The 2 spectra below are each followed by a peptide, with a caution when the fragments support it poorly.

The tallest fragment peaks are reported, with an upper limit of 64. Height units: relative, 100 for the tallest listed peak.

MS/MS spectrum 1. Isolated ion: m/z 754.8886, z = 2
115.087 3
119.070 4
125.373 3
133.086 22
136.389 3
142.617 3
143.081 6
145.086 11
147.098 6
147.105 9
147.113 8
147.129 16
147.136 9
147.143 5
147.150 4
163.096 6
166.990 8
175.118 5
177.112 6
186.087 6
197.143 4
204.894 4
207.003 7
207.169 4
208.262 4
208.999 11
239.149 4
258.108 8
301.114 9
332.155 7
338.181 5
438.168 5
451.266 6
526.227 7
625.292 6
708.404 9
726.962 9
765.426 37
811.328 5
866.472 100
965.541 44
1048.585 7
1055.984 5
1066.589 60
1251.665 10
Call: AADGQTVTGGSILYR
Confidence: secure, 99%
Identified fragments:
866.472  y8
1066.589  y10
965.541  y9
765.426  y7
1251.665  y12
301.114  internal-DGQ
708.404  y6
258.108  b3
1048.585  y10-H2O
526.227  b6-H2O
186.087  internal-GQ
143.081  b2
451.266  y3
625.292  b7-H2O
175.118  y1
338.181  y2
115.087  a2

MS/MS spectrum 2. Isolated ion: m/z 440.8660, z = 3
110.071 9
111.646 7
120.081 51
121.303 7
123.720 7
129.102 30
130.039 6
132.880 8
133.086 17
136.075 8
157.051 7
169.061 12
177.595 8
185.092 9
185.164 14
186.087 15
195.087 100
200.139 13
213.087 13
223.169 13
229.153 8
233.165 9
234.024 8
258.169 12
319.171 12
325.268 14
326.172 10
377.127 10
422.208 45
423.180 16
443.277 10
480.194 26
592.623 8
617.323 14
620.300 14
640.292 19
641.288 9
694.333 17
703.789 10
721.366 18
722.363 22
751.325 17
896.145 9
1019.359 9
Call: HGGGGGGFGGGGFGSR
Confidence: favoured, 70%
Other contenders: something else [outside chance, 30%]
Identified fragments:
195.087  b2
120.081  immonium F
480.194  b7
694.333  y8
423.180  b6
319.171  y3
110.071  immonium H

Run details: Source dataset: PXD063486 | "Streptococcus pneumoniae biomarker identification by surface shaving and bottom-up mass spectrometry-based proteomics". Material from Streptococcus pneumoniae was analysed. Sample details: strain: CCUG 17113; material: intact cells (surface-shaved peptides); medium: Columbia agar with 5% horse blood; time: 18 h (stationary phase); extract: trypsin surface shaving; method: Orbitrap Fusion Lumos, DDA. Cleaved with trypsin.